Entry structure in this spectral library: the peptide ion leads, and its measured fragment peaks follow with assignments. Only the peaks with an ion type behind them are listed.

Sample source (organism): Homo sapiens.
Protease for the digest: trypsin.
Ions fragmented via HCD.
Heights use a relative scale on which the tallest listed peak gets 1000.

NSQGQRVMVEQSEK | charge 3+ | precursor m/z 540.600
> 101.071 170 immonium Q
> 129.102 647 y1-H2O
> 130.086 340 y1-NH3
> 147.113 719 y1
> 174.088 338 a2
> 202.082 257 b2
> 258.145 392 y2-H2O
> 276.155 521 y2
> 363.189 228 y3
> 617.316 155 y10(2+)
> 620.291 235 y5
> 645.827 1000 y11(2+)
> 701.346 416 y6-H2O
> 709.857 479 y12(2+)
> 719.355 185 y6
Estimated confidence: confident

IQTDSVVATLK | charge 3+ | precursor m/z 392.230
> 84.045 379 immonium Q-NH3
> 84.082 263 immonium K-NH3
> 86.097 1000 immonium L/I
> 101.072 221 immonium Q
> 129.102 536 y1-H2O
> 130.086 220 y1-NH3
> 143.118 114 int. VA-CO
> 147.113 584 y1
> 171.113 149 int. VA
> 242.150 132 b2
> 254.150 169 int. VAT-H2O
> 260.197 324 y2
> 266.179 94 y5(2+)
> 272.160 217 int. VAT
> 286.103 104 int. TDS-H2O
> 304.114 82 int. TDS
> 361.245 366 y3
> 414.271 213 y4-H2O
> 432.282 752 y4
> 458.222 122 b4
> 513.343 96 y5-H2O
> 527.246 396 b5-H2O
> 531.350 900 y5
> 545.257 259 b5
> 626.315 202 b6-H2O
Estimated confidence: fairly confident

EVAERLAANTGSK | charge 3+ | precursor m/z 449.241
> 102.055 74 a1
> 129.102 228 y1-H2O
> 130.087 118 y1-NH3
> 147.113 227 y1
> 201.087 56 int. AE
> 201.124 269 a2
> 211.108 105 b2-H2O
> 234.145 128 y2
> 282.145 59 b3-H2O
> 291.167 135 y3
> 357.188 80 int. AER
> 392.214 138 y4
> 459.262 153 y9(2+)
> 506.260 130 y5
> 514.779 57 y10-H2O(2+)
> 515.273 56 y10-NH3(2+)
> 523.784 218 y10(2+)
> 550.297 131 y11-H2O(2+)
> 550.793 135 y11-NH3(2+)
> 559.302 1000 y11(2+)
> 567.289 315 b5-H2O
> 577.294 197 y6
> 648.332 96 y7
> 680.374 101 b6-H2O
> 751.413 81 b7-H2O
Estimated confidence: confident

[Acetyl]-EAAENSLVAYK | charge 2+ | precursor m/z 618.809
> 136.076 358 immonium Y
> 144.065 631 a1
> 147.113 489 y1
> 173.092 115 int. AE-CO
> 201.087 162 int. AE
> 201.124 136 int. SL
> 202.082 151 int. NS
> 215.103 1000 a2
> 225.087 573 b2-H2O
> 243.098 731 b2
> 244.093 93 int. EN
> 296.124 141 b3-H2O
> 310.176 465 y2
> 313.115 144 int. ENS-H2O
> 314.135 144 b3
> 315.167 223 int. NSL
> 331.125 141 int. ENS
> 381.213 571 y3
> 402.162 112 int. AENS
> 414.235 117 int. NSLV
> 480.282 335 y4
> 626.241 108 b6-H2O
> 680.397 148 y6
> 794.441 187 y7
> 923.483 226 y8
> 994.521 175 y9
Estimated confidence: confident